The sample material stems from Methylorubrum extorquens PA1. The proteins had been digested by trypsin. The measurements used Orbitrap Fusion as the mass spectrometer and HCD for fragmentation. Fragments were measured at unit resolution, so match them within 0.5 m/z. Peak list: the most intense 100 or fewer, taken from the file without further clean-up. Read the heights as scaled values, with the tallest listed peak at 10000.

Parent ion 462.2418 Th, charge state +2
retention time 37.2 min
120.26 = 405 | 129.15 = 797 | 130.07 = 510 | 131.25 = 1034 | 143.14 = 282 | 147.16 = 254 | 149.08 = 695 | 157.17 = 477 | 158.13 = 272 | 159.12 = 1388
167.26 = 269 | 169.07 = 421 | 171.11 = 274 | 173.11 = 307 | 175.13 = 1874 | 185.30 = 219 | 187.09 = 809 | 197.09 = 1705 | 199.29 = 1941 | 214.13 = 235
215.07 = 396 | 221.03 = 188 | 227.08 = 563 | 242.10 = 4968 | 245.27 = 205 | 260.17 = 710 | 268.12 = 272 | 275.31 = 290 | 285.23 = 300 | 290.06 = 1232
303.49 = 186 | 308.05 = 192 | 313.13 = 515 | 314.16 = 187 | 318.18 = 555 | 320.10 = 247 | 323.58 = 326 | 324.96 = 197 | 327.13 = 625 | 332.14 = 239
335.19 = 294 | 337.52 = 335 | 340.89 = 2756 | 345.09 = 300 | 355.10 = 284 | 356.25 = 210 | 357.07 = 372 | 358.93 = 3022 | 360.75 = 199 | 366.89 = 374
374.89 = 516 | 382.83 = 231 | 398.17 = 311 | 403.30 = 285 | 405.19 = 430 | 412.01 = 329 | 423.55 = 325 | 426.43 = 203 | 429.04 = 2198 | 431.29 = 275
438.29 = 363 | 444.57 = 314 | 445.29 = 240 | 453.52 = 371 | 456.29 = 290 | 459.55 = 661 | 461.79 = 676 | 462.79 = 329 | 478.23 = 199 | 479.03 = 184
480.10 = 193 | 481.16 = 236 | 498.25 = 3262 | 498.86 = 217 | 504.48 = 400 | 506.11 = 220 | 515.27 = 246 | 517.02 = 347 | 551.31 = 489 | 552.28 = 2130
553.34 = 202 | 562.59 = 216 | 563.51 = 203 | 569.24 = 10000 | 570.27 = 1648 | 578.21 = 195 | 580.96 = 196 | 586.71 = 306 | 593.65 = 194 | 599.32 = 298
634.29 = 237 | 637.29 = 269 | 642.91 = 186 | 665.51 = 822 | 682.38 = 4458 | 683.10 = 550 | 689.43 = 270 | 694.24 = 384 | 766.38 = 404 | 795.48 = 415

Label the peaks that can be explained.
175.13 y(1) +R; 335.19 y(2) +C(cam); 498.25 y(3) +Y; 569.24 y(4) +A; 682.38 y(5) +I; 795.48 y(6) +L; 129.15 b(2) +GA; 242.10 b(3) +L; 157.17 y(1)-H2O; 318.18 y(2)-NH3; 481.16 y(3)-NH3; 552.28 y(4)-NH3; 214.13 a(3); 553.34 y(4)-NH3 isotope; 570.27 y(4) isotope

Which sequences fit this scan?
GALIAYC(cam)R, 0.99